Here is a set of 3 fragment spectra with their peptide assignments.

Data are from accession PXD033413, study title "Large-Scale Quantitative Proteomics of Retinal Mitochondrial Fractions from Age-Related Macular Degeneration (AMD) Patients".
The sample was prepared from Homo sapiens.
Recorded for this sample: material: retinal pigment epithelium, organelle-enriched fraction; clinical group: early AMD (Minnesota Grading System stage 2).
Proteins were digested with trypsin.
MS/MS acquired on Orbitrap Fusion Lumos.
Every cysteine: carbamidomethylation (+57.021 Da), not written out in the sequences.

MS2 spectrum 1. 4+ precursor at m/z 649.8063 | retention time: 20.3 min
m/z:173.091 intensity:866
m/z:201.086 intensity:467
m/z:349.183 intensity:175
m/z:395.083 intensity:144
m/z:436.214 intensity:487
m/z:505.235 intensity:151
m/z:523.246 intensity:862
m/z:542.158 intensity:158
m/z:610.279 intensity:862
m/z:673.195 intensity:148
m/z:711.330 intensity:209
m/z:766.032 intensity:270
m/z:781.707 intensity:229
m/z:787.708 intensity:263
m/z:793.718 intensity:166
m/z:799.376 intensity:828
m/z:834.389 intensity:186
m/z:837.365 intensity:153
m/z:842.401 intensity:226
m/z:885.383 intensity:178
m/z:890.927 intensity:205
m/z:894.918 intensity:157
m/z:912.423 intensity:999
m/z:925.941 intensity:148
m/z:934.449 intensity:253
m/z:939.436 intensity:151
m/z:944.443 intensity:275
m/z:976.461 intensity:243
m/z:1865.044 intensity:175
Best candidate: AETGNTAKPTRPPSESSSSTSSSSSR (0.90)
Fragment assignments:
173.091 → a2
201.086 → b2
349.183 → y3
436.214 → y4
505.235 → y5-H2O
523.246 → y5
610.279 → y6
711.330 → y7
799.376 → y24+++
842.401 → y25+++
885.383 → y9
890.927 → b18-H2O++
912.423 → y18++
934.449 → b19-H2O++
976.461 → y19++

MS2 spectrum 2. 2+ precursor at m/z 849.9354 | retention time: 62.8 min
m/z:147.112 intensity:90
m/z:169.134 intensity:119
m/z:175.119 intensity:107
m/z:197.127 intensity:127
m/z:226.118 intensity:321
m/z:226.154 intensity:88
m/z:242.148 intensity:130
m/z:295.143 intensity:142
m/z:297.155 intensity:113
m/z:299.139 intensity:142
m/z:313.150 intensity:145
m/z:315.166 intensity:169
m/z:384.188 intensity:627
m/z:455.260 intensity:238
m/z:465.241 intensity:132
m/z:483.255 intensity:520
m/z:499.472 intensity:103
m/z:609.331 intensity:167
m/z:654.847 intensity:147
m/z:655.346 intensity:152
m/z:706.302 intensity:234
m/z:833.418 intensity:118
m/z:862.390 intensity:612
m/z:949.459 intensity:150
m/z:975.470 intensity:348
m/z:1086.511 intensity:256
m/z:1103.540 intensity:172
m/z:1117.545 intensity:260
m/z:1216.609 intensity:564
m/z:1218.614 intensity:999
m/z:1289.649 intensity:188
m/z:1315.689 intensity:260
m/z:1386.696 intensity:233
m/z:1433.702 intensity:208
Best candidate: SPQAVLQLGVNNEDSK (0.99)
Fragment assignments:
147.112 → y1
226.118 → internal PQ
242.148 → internal LQ
295.143 → b3-H2O
297.155 → internal PQA
313.150 → b3
384.188 → b4
455.260 → a5
465.241 → b5-H2O
483.255 → b5
706.302 → y6
862.390 → y8
975.470 → y9
1086.511 → y10-NH3
1103.540 → y10
1216.609 → y11
1315.689 → y12

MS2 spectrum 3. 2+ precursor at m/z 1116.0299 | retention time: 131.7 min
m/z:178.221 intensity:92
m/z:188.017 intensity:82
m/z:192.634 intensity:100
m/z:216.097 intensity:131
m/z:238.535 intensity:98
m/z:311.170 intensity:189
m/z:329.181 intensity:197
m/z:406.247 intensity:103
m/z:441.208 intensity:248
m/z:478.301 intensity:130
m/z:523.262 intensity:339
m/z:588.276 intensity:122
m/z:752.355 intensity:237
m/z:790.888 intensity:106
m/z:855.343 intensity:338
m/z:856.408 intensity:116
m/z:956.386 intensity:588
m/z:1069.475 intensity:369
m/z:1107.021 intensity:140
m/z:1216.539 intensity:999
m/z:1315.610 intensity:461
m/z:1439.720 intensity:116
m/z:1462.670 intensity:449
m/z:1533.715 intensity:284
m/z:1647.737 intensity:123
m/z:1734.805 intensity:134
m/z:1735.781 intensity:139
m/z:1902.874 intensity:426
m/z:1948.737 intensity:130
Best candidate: QSLPASNAFVFITGCDSGFGR (0.99)
Fragment assignments:
216.097 → b2
311.170 → b3-H2O
329.181 → b3
441.208 → internal PASNA
523.262 → y5
588.276 → internal PASNAF
752.355 → b8-NH3
855.343 → y8
956.386 → y9
1069.475 → y10
1107.021 → precursor-H2O++
1216.539 → y11
1315.610 → y12
1462.670 → y13
1533.715 → y14
1647.737 → y15
1734.805 → y16
1902.874 → y18